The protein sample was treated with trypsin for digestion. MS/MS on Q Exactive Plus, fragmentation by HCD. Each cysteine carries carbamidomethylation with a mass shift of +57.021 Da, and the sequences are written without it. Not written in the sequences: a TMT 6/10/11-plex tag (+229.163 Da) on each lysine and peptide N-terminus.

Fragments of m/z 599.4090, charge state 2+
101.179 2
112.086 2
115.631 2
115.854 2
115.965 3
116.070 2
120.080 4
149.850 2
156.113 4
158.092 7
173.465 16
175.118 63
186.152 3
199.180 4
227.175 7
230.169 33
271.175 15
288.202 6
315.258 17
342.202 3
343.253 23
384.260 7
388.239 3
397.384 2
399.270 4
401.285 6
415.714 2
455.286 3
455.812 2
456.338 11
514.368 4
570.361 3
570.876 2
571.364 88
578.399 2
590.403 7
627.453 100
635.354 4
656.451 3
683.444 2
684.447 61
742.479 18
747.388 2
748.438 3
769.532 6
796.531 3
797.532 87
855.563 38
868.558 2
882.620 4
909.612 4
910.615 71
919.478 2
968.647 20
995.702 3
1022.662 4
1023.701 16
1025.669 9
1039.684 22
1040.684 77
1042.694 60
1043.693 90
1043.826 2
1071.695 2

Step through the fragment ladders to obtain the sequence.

The neutral mass of the precursor (m/z 599.4090, 2+) is 1196.803 Da.

y series from the C-terminal end, starting value H2O + H+ (19.018):
y1 175.118: +156.100 = R
y2 288.202: +113.084 = L/I
y3 401.285: +113.083 = L/I
y4 514.368: +113.083 = L/I
y5 627.453: +113.085 = L/I
y6 742.479: +115.026 = D
y7 855.563: +113.084 = L/I
Whole peptide (MH+) minus the last y ion: 342.25 = L/I with the terminal +229.16

b ladder from the N-terminus, baseline proton = 1.007:
b1 343.253: +342.246 = L/I with the terminal +229.16
b2 456.338: +113.085 = L/I
b3 571.364: +115.026 = D
b4 684.447: +113.083 = L/I
b5 797.532: +113.085 = L/I
b6 910.615: +113.083 = L/I
b7 1023.701: +113.086 = L/I
From the final b ion to the full peptide (MH+, water subtracted): 156.10 = R

The sequence assigned to this spectrum is LLDLLLIR, and its computed mass is 1196.806 Da. The masses do not tell L from I, so that choice is not read from the ladders.

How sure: firm
Marked peaks: 112.086 = immonium R-NH3, 158.092 = y1-NH3, 175.118 = y1, 199.180 = internal-LL-CO, 227.175 = internal-LL, 230.169 = cleaved tag, 271.175 = y2-NH3, 288.202 = y2, 315.258 = a1, 342.202 = internal-LDL, 343.253 = b1, 384.260 = y3-NH3, 401.285 = y3, 455.286 = internal-LDLL, 456.338 = b2, 514.368 = y4, 571.364 = b3, 590.403 = precursor-H2O++, 627.453 = y5, 656.451 = a4, 684.447 = b4, 742.479 = y6, 769.532 = a5, 797.532 = b5, 855.563 = y7, 882.620 = a6, 910.615 = b6, 995.702 = a7, 1023.701 = b7